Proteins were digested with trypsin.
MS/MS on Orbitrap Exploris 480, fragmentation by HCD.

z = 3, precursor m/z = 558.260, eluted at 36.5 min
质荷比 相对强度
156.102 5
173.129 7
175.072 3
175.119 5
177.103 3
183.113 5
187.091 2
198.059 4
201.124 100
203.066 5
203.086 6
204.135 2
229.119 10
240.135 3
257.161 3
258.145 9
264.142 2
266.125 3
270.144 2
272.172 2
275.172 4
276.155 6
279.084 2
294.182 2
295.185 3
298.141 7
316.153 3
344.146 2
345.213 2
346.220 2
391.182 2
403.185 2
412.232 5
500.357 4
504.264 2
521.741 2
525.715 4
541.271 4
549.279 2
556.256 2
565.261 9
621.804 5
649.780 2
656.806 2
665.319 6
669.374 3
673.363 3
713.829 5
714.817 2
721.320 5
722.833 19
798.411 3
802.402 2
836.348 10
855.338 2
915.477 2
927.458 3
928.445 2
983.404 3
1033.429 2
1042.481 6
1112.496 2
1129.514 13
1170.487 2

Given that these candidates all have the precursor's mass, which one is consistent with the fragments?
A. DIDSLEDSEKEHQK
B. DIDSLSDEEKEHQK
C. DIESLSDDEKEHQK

B, i.e. DIDSLSDEEKEHQK. For the b and y ions, the match counts are 12 for A, 15 for B and 7 for C.

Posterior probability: 99%
Assignments: 275.172 (y2+) | 412.232 (y3+) | 541.271 (y4+) | 669.374 (y5+) | 798.411 (y6+) | 927.458 (y7+) | 1042.481 (y8+) | 521.741 (y8++) | 1129.514 (y9+) | 565.261 (y9++) | 621.804 (y10++) | 665.319 (y11++) | 722.833 (y12++) | 229.119 (b2+) | 344.146 (b3+) | 257.161 (y2-H2O+) | 258.145 (y2-NH3+) | 1112.496 (y9-NH3+) | 556.256 (y9-H2O++) | 656.806 (y11-NH3++) | 713.829 (y12-H2O++) | 201.124 (a2+) | 316.153 (a3+) | 175.072 (internal DS-CO) | 203.066 (internal DS) | 266.125 (internal HQ) | 403.185 (internal DSLS)
Likely interfering peptide: M(+15.99)MDGC(+57.02)LDEK [z=2] - 276.155 (y2+) | 279.084 (b2+) | 391.182 (y3+) | 504.264 (y4+) | 721.320 (y6+) | 836.348 (y7+)